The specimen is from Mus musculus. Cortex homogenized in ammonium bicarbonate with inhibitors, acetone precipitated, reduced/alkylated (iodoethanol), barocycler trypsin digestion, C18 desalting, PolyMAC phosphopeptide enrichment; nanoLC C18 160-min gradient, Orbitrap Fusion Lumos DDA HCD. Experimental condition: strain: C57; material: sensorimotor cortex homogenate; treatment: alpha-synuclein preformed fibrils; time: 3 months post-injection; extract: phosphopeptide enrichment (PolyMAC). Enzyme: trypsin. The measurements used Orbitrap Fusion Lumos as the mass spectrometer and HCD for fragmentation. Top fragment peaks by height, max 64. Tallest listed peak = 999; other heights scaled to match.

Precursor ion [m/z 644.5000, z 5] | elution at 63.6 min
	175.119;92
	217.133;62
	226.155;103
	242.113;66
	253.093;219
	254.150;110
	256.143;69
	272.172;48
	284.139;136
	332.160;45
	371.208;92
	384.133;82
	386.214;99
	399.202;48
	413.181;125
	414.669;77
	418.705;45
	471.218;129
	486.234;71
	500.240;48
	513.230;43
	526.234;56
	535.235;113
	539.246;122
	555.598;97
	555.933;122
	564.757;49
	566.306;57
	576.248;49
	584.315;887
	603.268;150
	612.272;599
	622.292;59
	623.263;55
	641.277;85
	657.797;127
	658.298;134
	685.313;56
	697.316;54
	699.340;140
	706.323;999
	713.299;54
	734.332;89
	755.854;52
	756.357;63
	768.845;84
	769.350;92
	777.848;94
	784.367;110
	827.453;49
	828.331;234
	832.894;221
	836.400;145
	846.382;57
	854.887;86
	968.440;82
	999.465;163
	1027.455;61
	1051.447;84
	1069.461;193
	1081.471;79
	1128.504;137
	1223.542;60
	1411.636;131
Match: DHMKEPTETPGPFSPGVPWEYHDPTPNR
Confidence: near certain, 99%
Also possible: -
Modified residues: none | Chemical formula: C144H204N38O45S | Calculated mass: 3217.4563 Da | Mass error: +2.3 ppm | Explained intensity: 88% | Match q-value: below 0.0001 | Species: Mus musculus | Precursor neutral mass: 3217.464 Da
Explained peaks: 175.119 -> y1 | 242.113 -> int SPG | 253.093 -> b2 | 254.150 -> int PGV | 256.143 -> int PW-CO | 284.139 -> int PW | 332.160 -> int PFS | 384.133 -> b3 | 386.214 -> y3 | 399.202 -> int PGPF | 413.181 -> int PWE | 418.705 -> y7(2+) | 471.218 -> y11(3+) | 486.234 -> int MKEP | 500.240 -> y8(2+) | 526.234 -> b9-H2O(2+) | 535.235 -> b9(2+) | 555.598 -> y14(3+) | 555.933 -> y14(3+) iso1 | 564.757 -> y9(2+) | 566.306 -> y5-H2O | 576.248 -> int PWEY | 584.315 -> y5 | 603.268 -> b11-H2O(2+) | 612.272 -> b11(2+) | 623.263 -> b5-H2O | 641.277 -> b5 | 657.797 -> y10(2+) | 658.298 -> y10(2+) iso1 | 697.316 -> y11-H2O(2+) | 699.340 -> y6 | 706.323 -> y11(2+) | 713.299 -> int PWEYH | 734.332 -> b13(2+) | 755.854 -> y12(2+) | 756.357 -> y12(2+) iso1 | 768.845 -> b14-H2O(2+) | 769.350 -> b14-H2O(2+) iso1 | 777.848 -> b14(2+) | 784.367 -> y13(2+) | 828.331 -> int PWEYHD | 832.894 -> y14(2+) | 836.400 -> y7 | 854.887 -> b16(2+) | 999.465 -> y8 | 1051.447 -> b9-H2O | 1069.461 -> b9 | 1128.504 -> y9 | 1223.542 -> b11 | 1411.636 -> y11